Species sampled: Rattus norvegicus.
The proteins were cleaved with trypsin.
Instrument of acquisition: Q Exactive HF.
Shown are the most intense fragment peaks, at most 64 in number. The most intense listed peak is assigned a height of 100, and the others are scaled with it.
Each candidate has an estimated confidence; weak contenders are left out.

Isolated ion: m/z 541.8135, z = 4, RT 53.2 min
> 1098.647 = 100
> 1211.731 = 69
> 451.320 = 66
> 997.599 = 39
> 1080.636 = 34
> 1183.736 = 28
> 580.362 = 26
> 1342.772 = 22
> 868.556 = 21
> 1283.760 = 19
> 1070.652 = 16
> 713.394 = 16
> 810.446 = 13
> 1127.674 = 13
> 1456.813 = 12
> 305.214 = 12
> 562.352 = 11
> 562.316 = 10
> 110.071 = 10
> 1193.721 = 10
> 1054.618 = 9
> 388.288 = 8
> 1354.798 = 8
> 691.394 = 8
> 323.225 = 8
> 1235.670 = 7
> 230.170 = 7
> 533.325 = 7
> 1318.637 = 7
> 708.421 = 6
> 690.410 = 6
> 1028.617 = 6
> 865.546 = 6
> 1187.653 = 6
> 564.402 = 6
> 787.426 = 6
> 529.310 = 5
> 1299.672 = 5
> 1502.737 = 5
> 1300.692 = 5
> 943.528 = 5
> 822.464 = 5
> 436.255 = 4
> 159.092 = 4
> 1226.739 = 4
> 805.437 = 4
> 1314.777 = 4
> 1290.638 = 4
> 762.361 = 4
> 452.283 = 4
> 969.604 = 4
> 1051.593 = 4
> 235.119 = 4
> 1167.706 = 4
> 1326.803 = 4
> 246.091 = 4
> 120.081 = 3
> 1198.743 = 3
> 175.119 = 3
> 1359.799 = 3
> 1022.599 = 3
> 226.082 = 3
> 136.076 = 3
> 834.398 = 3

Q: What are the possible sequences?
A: (tmtpro)-MK(tmtpro)ETIMNQEK(tmtpro)
Probability: 0.99

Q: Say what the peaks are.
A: int. MN (246.091); cleaved tag (305.214); b1 (436.255); y1 (451.320); y2-H2O (562.352); y2 (580.362); y3-H2O (690.410); y3-NH3 (691.394); y3 (708.421); y4-NH3 (805.437); y4 (822.464); b2 (868.556); a3 (969.604); b3 (997.599); a4 (1070.652); b4-H2O (1080.636); b4 (1098.647); a5 (1183.736); b5-H2O (1193.721); b5 (1211.731); a6 (1314.777); b6 (1342.772); b7 (1456.813)

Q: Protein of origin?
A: Transcription factor BTF3 (Btf3, A6I541), residues 45 to 54 (shared; other genes: 1).